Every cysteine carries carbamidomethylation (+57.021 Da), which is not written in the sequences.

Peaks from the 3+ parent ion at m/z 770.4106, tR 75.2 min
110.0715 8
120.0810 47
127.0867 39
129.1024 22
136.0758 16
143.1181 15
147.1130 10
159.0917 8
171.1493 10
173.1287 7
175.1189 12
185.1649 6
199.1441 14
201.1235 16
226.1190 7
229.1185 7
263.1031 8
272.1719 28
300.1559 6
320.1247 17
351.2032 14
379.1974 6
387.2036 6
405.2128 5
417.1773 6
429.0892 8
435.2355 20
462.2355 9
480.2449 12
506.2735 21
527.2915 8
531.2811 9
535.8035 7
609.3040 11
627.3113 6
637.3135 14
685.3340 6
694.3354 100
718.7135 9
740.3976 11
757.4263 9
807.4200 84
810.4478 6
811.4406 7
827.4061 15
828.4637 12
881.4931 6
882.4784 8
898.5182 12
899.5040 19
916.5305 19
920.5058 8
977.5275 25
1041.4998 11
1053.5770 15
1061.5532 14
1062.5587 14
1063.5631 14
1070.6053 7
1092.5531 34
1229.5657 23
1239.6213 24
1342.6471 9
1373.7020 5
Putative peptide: QPGITFIAAK(+43.01)FDGILGMAYPR
Match probability: 0.99
Not ruled out: none found
PTMs: carbamylation on K10; Chemical formula: C107H165N27O28S; Monoisotopic mass: 2308.2038 Da; Precursor mass error: +2.7 ppm; Cleavages seen: 15 of 20; Protein: Cathepsin D (CTSD, P07339); Observed mass: 2308.210 Da
Annotation: Imm-F 120.0810 | Imm-Y 136.0758 | y1 175.1189 | b2 226.1190 | int FD 263.1031 | y2 272.1719 | int FDG 320.1247 | b4-NH3 379.1974 | y3 435.2355 | b5-NH3 480.2449 | y4 506.2735 | b10-NH3 2+ 527.2915 | b10 2+ 535.8035 | b6-NH3 627.3113 | y5 637.3135 | y6 694.3354 | b7-NH3 740.3976 | b7 757.4263 | y7 807.4200 | b8-H2O 810.4478 | b8-NH3 811.4406 | b8 828.4637 | b9-H2O 881.4931 | b9-NH3 882.4784 | b9 899.5040 | y8 920.5058 | y9 977.5275 | b10-NH3 1053.5770 | b10 1070.6053 | y10 1092.5531 | y11 1239.6213

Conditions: Organism of origin: Homo sapiens. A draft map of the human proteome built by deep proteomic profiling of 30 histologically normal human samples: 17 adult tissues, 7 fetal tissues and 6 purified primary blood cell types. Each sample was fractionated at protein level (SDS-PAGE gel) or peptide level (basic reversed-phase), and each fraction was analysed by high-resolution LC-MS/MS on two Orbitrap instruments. Conditions of this sample: clinical group: histologically normal; time: adult; material: adrenal gland; extract: SDS-PAGE gel protein fractionation; method: gel fractionation, LTQ Orbitrap Velos; fraction: 17. Proteolytic enzyme: trypsin. Which fragmentation method? HCD.